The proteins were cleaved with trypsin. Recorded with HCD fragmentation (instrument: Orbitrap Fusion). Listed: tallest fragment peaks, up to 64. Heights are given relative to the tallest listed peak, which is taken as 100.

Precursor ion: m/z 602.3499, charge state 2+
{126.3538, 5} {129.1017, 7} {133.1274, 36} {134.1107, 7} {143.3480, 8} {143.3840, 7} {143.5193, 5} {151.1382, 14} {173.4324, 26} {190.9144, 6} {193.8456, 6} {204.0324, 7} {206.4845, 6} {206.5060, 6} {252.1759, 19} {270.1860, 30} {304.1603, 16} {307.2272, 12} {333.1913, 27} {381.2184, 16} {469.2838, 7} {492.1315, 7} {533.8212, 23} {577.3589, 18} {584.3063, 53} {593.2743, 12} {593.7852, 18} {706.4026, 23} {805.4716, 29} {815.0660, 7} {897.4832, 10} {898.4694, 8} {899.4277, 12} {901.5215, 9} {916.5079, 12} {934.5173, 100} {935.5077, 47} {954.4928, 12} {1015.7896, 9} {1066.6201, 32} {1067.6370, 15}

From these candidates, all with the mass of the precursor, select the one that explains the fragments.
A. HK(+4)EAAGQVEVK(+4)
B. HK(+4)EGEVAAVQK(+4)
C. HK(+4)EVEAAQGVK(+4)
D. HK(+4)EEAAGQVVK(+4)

C, i.e. HK(+4)EVEAAQGVK(+4). Counting the matched b and y ions gives 7 for A, 6 for B, 9 for C and 7 for D.

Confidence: 0.99
Fragment annotation:
* 934.5173 = y(9)
* 133.1274 = y(1)-H2O
* 270.1860 = b(2)
* 805.4716 = y(8)
* 533.8212 = y(10)++
* 706.4026 = y(7)
* 252.1759 = b(2)-H2O
* 577.3589 = y(6)
* 381.2184 = b(3)-H2O
* 151.1382 = y(1)
* 307.2272 = y(3)
* 954.4928 = b(9)
* 916.5079 = y(9)-H2O
* 134.1107 = y(1)-NH3